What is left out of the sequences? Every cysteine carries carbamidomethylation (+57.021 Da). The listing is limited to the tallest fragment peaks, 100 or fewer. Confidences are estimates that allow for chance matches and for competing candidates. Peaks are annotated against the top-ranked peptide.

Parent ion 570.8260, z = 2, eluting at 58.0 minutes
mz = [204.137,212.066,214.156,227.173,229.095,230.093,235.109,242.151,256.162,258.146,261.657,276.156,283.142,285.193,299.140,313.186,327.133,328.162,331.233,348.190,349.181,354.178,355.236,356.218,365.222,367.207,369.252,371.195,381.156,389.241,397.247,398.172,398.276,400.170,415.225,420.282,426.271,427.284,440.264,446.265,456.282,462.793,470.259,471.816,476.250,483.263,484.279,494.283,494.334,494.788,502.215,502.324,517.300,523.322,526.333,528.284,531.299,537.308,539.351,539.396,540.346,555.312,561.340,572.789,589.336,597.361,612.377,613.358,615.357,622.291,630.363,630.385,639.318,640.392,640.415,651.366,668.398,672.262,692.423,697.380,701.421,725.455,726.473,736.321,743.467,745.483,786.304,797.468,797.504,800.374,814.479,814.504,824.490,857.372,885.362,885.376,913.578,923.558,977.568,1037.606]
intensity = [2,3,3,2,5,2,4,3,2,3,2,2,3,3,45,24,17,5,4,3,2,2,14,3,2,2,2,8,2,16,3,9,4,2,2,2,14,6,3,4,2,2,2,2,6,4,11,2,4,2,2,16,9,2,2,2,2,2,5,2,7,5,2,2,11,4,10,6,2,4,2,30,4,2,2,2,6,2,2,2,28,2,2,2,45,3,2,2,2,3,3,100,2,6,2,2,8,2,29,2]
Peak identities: 276.156: y2 +EK, 389.241: y3 +L, 502.324: y4 +I, 630.385: y5 +Q, 743.467: y6 +L, 814.504: y7 +A, 977.568: y8 +Y, 327.133: b2 +YY, 398.172: b3 +A, 639.318: b5 +LQ, 258.146: y2-H2O, 612.377: y5-H2O, 613.358: y5-NH3, 725.455: y6-H2O, 622.291: b5-NH3, 299.140: a2, 214.156: int. LQ-CO, 235.109: int. YA, 242.151: int. LQ, 313.186: int. ALQ, 348.190: int. YAL, 355.236: int. LQI, 356.218: int. ILE, 426.271: int. ALQI, 476.250: int. YALQ, 484.279: int. QILE
First choice: YYALQILEK
Reliability: 0.90
Modified residues: none; Formula: C55H85N11O15; Theoretical neutral mass: 1139.6227 Da; Share of listed intensity explained: 64%; Bonds covered: 7 of 8; Measured neutral mass: 1139.637 Da; Order not shown by the fragments: E8-K9

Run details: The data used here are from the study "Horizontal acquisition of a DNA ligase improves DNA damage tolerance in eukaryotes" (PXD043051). Material from Adineta vaga was analysed. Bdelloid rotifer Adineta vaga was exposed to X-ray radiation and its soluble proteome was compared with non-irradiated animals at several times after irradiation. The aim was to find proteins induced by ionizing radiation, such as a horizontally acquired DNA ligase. The peptides come from proteins digested with trypsin. Mass spectrometer: timsTOF Pro.